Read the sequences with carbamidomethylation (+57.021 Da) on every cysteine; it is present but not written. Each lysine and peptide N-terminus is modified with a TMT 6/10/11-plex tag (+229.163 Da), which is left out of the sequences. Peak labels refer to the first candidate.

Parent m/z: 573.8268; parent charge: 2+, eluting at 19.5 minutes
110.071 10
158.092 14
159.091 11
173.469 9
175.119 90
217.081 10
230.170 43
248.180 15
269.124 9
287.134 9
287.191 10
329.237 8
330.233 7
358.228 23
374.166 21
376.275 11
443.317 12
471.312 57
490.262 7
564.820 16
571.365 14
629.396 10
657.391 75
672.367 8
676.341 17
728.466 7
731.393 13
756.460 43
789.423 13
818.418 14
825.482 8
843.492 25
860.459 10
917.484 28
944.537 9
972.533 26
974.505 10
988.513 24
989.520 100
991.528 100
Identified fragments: 175.119 = y1 | 490.262 = y4 | 676.341 = y5 | 789.423 = y6 | 860.459 = y7 | 287.191 = b1 | 358.228 = b2 | 471.312 = b3 | 657.391 = b4 | 756.460 = b5 | 843.492 = b6 | 972.533 = b7 | 158.092 = y1-NH3 | 287.134 = y2-NH3 | 374.166 = y3-NH3 | 825.482 = b6-H2O | 330.233 = a2 | 443.317 = a3 | 629.396 = a4 | 728.466 = a5 | 944.537 = a7 | 564.820 = prec-H2O++ | 217.081 = int SE | 159.091 = immonium W | 230.170 = tag ion
Best hit: GAIWVSER, 99%
Modifications: only the fixed ones; Chemical formula: C49[13C]4H84N13[15N]O14; Monoisotopic mass: 1145.6396 Da; Explained intensity: 61%; Bonds covered: 7 of 7; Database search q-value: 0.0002; Protein's organism: Chaetomium thermophilum

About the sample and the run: The sample derives from Thermochaetoides thermophila. Sample details: strain: CGMCC 3.17990; material: mycelium; medium: CCM medium; time: 3 days growth; temperature: 30, 50 and 55 °C mixed in one TMT set; fraction: 10. Proteins were digested with trypsin. Instrument and fragmentation method: Q Exactive Plus, HCD.